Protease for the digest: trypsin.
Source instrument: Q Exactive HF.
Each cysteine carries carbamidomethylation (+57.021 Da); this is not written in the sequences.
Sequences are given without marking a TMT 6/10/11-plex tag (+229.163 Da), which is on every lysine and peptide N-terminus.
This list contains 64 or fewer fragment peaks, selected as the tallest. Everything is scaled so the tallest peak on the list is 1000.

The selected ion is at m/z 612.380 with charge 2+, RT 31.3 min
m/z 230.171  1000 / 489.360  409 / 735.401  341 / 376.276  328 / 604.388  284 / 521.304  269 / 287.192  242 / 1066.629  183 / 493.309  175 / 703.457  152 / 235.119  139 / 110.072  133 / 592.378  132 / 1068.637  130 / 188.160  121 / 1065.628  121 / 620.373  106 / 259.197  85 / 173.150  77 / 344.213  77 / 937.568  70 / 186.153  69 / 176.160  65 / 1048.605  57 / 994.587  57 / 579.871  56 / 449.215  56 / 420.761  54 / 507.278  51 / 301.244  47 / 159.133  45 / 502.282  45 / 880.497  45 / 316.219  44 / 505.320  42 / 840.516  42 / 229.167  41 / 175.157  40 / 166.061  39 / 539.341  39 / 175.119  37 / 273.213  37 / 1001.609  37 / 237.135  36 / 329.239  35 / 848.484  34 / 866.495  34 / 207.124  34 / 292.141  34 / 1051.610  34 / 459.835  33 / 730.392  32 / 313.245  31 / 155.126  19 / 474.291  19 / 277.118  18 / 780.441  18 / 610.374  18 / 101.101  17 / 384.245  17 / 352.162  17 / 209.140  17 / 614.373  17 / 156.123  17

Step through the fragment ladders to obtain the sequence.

For precursor m/z 612.380 and charge 2+: neutral mass 1222.745 Da.

The y ions, taken from the C-terminus, build up from water plus a proton (19.018):
y1 376.276: +357.258 = K(+229.16)
y2 489.360: +113.084 = L/I
y3 604.388: +115.028 = D
y4 703.457: +99.069 = V
y5 840.516: +137.059 = H
y6 937.568: +97.052 = P
Subtracting the last y ion from MH+: 286.18 = G with the terminal +229.16

Beginning at a proton (1.007), read the b ions from the N-terminus:
b1 287.192: +286.185 = G with the terminal +229.16
b2 384.245: +97.053 = P
b3 521.304: +137.059 = H
b4 620.373: +99.069 = V
b5 735.401: +115.028 = D
b6 848.484: +113.083 = L/I
From the last b ion up to MH+ less water: 357.26 = K(+229.16)

The spectrum is assigned to GPHVDLK, calculated mass 1222.744 Da. These steps cannot tell L from I.

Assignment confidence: high, 99%
Ions assigned:
  230.17 intact tag
  489.36 y_2
  735.40 b_5
  376.28 y_1
  604.39 y_3
  521.30 b_3
  287.19 b_1
  493.31 a_3
  703.46 y_4
  235.12 internal PH
  110.07 imm(H)
  592.38 a_4
  620.37 b_4
  259.20 a_1
  937.57 y_6
  449.22 internal PHVD
  420.76 y_5++
  840.52 y_5
  237.14 internal HV
  848.48 b_6
  207.12 internal PH-CO
  384.25 b_2
  352.16 internal HVD
  209.14 internal HV-CO